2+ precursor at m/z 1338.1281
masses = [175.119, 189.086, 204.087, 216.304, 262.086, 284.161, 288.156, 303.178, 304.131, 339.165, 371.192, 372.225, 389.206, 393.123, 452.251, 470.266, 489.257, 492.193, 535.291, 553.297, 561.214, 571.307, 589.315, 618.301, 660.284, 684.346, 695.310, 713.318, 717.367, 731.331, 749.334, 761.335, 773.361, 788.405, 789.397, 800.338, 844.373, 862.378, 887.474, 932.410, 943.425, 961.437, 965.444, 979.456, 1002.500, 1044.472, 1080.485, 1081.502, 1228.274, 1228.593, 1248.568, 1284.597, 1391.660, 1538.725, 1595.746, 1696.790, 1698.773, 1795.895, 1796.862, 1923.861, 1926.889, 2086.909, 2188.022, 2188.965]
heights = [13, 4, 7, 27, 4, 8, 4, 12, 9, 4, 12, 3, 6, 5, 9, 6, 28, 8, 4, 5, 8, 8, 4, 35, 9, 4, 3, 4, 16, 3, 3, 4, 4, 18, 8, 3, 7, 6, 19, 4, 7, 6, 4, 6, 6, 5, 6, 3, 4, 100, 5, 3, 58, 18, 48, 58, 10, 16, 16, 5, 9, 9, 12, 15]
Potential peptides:
1) STLSVTC(+57.02)MVTGFYPEDVAVEWQR (prob. 0.99)
Modified residues: carbamidomethylation on C7
Backbone bonds with an ion: 17 of 22
Labelled peaks: {"175.119": "y1", "303.178": "y2", "489.257": "y3", "618.301": "y4", "717.367": "y5", "788.405": "y6", "887.474": "y7", "1002.500": "y8", "1228.593": "y10", "1391.660": "y11", "1538.725": "y12", "1595.746": "y13", "1696.790": "y14", "1926.889": "y16", "2086.909": "y17", "189.086": "b2", "389.206": "b4", "589.315": "b6", "979.456": "b9", "1284.597": "b12", "284.161": "b3-H2O", "371.192": "b4-H2O", "470.266": "b5-H2O", "571.307": "b6-H2O", "731.331": "b7-H2O", "862.378": "b8-H2O", "961.437": "b9-H2O", "262.086": "TC(+57.02) internal", "288.156": "SVT internal", "393.123": "TC(+57.02)M internal", "492.193": "VTC(+57.02)M internal"}

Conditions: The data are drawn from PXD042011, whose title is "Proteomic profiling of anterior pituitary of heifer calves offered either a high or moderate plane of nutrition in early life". The sample material stems from Bos taurus. Sample details: material: anterior pituitary; treatment: high plane of nutrition; time: 21 weeks of age. Enzyme: trypsin. Instrument used: Q Exactive HF. Fragmentation used: HCD.